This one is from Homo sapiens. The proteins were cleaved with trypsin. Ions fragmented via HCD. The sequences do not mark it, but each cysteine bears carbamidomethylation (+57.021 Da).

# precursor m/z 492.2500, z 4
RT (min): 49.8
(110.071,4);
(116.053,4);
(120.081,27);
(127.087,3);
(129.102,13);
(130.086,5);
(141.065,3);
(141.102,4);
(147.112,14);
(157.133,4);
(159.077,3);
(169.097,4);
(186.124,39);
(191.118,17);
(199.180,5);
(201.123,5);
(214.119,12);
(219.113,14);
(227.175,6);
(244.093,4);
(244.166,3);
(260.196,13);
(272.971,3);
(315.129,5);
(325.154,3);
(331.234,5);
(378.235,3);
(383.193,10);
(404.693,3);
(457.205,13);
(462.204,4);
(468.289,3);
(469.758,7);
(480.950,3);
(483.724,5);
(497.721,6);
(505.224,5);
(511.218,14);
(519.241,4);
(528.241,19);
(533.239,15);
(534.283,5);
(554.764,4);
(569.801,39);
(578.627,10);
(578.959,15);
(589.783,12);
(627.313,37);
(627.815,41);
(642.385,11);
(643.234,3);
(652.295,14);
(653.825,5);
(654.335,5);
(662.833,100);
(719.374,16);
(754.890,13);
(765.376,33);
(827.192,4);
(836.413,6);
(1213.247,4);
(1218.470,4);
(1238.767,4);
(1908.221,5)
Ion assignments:
mz,ion
147.112,y1 +K
260.196,y2 +L
331.234,y3 +A
468.289,y4 +H
469.758,y8++
534.283,y9++ +E
569.801,y10++ +A
627.313,y11++ +D
662.833,y12++ +A
719.374,y13++ +I
754.890,y14++ +A
214.119,b2 +NV
457.205,b4 +QD
528.241,b5 +A
129.102,y1-H2O
130.086,y1-NH3
653.825,y12-H2O++
511.218,b5-NH3
186.124,a2
244.093,int(QD)
315.129,int(QDA)
110.071,immonium H
627.815,y11++ 13C
First choice: NVQDAIADAEQRGEHALK at M+1
Confidence in the match: 90%
Theoretical neutral mass: 1963.9712 Da; Explained intensity: 59%; Cleavages seen: 12 of 17; Protein's organism: Homo sapiens; Measured neutral mass: 1964.971 Da (M+1 peak)